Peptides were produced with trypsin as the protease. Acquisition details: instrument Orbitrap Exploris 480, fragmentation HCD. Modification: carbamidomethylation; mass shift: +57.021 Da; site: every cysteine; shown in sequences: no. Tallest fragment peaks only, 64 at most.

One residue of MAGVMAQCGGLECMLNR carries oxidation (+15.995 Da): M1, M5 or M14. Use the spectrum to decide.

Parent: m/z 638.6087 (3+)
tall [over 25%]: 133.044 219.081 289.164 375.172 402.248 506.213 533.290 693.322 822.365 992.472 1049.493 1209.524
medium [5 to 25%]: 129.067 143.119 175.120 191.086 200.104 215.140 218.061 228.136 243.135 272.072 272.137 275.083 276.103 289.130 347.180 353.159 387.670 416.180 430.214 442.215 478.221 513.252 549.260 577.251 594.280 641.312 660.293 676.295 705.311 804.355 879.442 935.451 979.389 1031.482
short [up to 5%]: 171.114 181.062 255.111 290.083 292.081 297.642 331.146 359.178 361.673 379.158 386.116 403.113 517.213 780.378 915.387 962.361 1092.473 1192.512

Answer: M1 (M[+15.9949]AGVMAQCGGLECMLNR). b2 at 219.081, b3 at 276.103 and b4 at 375.172: consistent with M1, not with M5. Ion evidence (y5 at 693.322, y6 at 822.365 and y9 at 1049.493) fits M1, not M14.

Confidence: 0.99
Interpreted peaks: 175.120 is y1 +R, 289.164 is y2 +N, 402.248 is y3 +L, 533.290 is y4 +M, 693.322 is y5 +C, 822.365 is y6 +E, 935.451 is y7 +L, 992.472 is y8 +G, 1049.493 is y9 +G, 1209.524 is y10 +C, 219.081 is b2 +M[+15.9949]A, 276.103 is b3 +G, 375.172 is b4 +V, 506.213 is b5 +M, 577.251 is b6 +A, 705.311 is b7 +Q, 979.389 is b10 +CGG, 1092.473 is b11 +L, 272.137 is y2-17, 676.295 is y5-17, 804.355 is y6-18, 1031.482 is y9-18, 660.293 is y11-18^2, 442.215 is b5-64, 513.252 is b6-64, 641.312 is b7-64, 915.387 is b10-64, 962.361 is b10-17, 191.086 is a2, 347.180 is a4, 478.221 is a5, 549.260 is a6, 129.067 is int(AG), 143.119 is int(GL-28), 171.114 is int(GL), 200.104 is int(AQ), 215.140 is int(LE-28), 218.061 is int(CG), 228.136 is int(LN), 243.135 is int(LE), 272.072 is int(EC-18), 275.083 is int(CGG), 290.083 is int(EC), 292.081 is int(CM), 331.146 is int(MAQ), 359.178 is int(MLN), 430.214 is int(VMAQ), 133.044 is imm(C(cam))